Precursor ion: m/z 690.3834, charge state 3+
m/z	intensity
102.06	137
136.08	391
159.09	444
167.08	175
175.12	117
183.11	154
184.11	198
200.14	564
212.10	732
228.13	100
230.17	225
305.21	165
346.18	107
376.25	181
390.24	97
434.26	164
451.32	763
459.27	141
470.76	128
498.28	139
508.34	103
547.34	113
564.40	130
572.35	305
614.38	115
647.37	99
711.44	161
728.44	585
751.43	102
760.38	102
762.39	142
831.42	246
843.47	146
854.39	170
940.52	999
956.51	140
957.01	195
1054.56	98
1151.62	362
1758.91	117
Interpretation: [TMTpro]-EIIAEVDTDRDGK[TMTpro]
Match confidence: very likely
Close rivals: nothing close
PTMs: a TMTpro tag on the N-terminus and a TMTpro tag on K13
Explained intensity: 18%
Bond coverage: 6 of 12
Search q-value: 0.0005
Organism: Arabidopsis thaliana
Observed mass: 2068.128 Da
Residues the ladder does not order: I3-D7, T8-D9, R10-D11
Explained peaks:
102.06	137	imm E
136.08	391	unassigned
159.09	444	unassigned
167.08	175	unassigned
175.12	117	unassigned
183.11	154	unassigned
184.11	198	unassigned
200.14	564	unassigned
212.10	732	unassigned
228.13	100	unassigned
230.17	225	unassigned
305.21	165	whole tag
346.18	107	unassigned
376.25	181	unassigned
390.24	97	y4++
434.26	164	b1
451.32	763	y1
459.27	141	unassigned
470.76	128	unassigned
498.28	139	y6++
508.34	103	y2
547.34	113	b2
564.40	130	unassigned
572.35	305	unassigned
614.38	115	unassigned
647.37	99	unassigned
711.44	161	unassigned
728.44	585	unassigned
751.43	102	unassigned
760.38	102	unassigned
762.39	142	unassigned
831.42	246	unassigned
843.47	146	unassigned
854.39	170	unassigned
940.52	999	unassigned
956.51	140	unassigned
957.01	195	unassigned
1054.56	98	unassigned
1151.62	362	unassigned
1758.91	117	unassigned

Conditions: The sample is from Arabidopsis thaliana. Sample details: material: seedlings; medium: MS solid medium. The protease here was trypsin. The mass spectrometer used was Q Exactive HF, with HCD as the fragmentation method.